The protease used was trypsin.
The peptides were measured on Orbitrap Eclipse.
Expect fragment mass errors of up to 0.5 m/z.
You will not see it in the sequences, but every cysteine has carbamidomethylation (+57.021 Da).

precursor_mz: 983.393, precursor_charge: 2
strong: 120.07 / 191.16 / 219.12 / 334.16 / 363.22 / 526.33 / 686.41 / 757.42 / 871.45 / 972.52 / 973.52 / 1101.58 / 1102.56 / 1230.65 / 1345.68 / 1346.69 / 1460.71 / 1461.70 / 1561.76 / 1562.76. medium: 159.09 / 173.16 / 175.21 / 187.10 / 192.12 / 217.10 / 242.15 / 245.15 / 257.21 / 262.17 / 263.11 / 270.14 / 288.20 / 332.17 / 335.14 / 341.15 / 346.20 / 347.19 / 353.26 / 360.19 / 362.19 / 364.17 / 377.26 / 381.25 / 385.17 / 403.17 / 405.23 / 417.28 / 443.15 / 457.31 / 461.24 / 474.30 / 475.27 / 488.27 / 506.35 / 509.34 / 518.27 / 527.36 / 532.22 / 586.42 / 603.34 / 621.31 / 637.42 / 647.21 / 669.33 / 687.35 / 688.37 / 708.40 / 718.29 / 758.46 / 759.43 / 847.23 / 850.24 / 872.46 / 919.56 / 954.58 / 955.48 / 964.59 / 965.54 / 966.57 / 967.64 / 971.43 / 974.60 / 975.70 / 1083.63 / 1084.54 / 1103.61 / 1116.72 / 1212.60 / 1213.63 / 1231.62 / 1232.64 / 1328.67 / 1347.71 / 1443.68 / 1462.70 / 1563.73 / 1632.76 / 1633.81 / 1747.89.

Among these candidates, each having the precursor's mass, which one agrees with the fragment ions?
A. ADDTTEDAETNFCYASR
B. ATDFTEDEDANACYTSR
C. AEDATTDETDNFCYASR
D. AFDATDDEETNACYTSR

It's D: AFDATDDEETNACYTSR. b and y ions matched to peaks: 8 for A, 9 for B, 4 for C and 20 for D.

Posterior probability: 99%
Labelled peaks: 175.21 [y1]; 262.17 [y2]; 363.22 [y3]; 526.33 [y4]; 686.41 [y5]; 757.42 [y6]; 871.45 [y7]; 972.52 [y8]; 1101.58 [y9]; 1230.65 [y10]; 1345.68 [y11]; 1460.71 [y12]; 1561.76 [y13]; 1632.76 [y14]; 1747.89 [y15]; 219.12 [b2]; 334.16 [b3]; 405.23 [b4]; 506.35 [b5]; 621.31 [b6]; 245.15 [y2-NH3]; 346.20 [y3-NH3]; 509.34 [y4-NH3]; 669.33 [y5-NH3]; 954.58 [y8-H2O]; 955.48 [y8-NH3]; 1083.63 [y9-H2O]; 1212.60 [y10-H2O]; 1213.63 [y10-NH3]; 1328.67 [y11-NH3]; 1443.68 [y12-NH3]; 488.27 [b5-H2O]; 603.34 [b6-H2O]; 718.29 [b7-H2O]; 847.23 [b8-H2O]; 191.16 [a2]; 377.26 [a4]; 708.40 [a7]; 120.07 [imm(F)]; 364.17 [y3 M+1]; 527.36 [y4 M+1]; 687.35 [y5 M+1]; 758.46 [y6 M+1]; 872.46 [y7 M+1]; 973.52 [y8 M+1]; 1102.56 [y9 M+1]; 1231.62 [y10 M+1]; 1346.69 [y11 M+1]; 1461.70 [y12 M+1]; 1562.76 [y13 M+1]; 1633.81 [y14 M+1]